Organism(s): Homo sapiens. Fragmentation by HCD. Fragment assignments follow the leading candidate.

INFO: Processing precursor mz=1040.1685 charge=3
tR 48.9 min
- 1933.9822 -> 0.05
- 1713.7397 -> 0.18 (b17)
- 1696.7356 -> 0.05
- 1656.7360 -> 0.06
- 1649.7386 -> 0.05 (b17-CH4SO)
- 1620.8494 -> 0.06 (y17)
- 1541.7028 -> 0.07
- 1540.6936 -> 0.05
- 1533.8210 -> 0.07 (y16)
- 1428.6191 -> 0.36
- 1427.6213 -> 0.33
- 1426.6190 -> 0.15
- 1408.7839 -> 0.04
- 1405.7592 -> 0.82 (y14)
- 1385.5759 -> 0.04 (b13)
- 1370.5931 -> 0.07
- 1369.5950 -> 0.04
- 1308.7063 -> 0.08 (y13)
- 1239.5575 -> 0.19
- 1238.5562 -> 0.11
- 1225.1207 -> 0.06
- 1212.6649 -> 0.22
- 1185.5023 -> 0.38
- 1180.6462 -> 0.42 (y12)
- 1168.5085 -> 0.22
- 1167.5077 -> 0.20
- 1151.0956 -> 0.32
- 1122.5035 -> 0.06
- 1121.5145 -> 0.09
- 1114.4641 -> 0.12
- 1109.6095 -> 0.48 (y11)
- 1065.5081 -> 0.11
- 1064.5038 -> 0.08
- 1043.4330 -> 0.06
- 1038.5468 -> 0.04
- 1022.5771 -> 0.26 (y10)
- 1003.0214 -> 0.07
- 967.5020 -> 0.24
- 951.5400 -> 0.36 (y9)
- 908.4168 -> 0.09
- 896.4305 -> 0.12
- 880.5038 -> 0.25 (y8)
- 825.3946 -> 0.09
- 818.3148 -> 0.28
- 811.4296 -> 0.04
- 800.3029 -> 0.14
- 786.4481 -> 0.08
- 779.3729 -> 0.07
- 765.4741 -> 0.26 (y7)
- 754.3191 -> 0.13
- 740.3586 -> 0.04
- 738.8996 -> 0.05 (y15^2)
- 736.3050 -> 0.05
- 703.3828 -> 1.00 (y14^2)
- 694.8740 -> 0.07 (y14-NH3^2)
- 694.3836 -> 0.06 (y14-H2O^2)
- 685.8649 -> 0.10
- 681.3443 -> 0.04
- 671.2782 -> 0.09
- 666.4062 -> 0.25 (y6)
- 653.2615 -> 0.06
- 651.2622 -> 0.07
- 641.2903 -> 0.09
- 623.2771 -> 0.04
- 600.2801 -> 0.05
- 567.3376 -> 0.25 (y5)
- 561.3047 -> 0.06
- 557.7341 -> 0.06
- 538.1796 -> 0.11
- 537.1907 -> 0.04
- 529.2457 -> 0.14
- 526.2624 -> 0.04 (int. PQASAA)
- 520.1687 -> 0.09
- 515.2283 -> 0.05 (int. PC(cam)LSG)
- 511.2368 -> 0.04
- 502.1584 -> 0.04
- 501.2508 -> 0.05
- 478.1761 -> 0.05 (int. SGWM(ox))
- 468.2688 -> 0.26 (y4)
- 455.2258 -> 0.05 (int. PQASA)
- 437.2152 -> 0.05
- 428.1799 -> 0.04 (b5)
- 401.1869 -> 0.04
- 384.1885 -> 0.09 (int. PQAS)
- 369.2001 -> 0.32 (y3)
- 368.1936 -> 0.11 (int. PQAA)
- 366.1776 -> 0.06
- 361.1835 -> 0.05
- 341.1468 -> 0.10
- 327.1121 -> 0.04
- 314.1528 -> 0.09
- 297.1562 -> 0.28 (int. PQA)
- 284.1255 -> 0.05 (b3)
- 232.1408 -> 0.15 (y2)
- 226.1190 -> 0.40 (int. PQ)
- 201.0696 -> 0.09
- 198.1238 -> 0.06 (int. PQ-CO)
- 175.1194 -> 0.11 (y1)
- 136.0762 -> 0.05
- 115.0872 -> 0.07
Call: PADSGWM(ox)PQAAPC(cam)LSGAPQASAADVVVVHGR 98%
Modified residues: oxidation on M7 and carbamidomethylation on C13
Elemental formula: C133H208N40O43S2
Intensity explained: 51%
Bonds covered: 20 of 30
Protein: 3-ketoacyl-CoA thiolase, peroxisomal (ACAA1, P09110)
Location: 14-44
Neutral mass: 3117.484 Da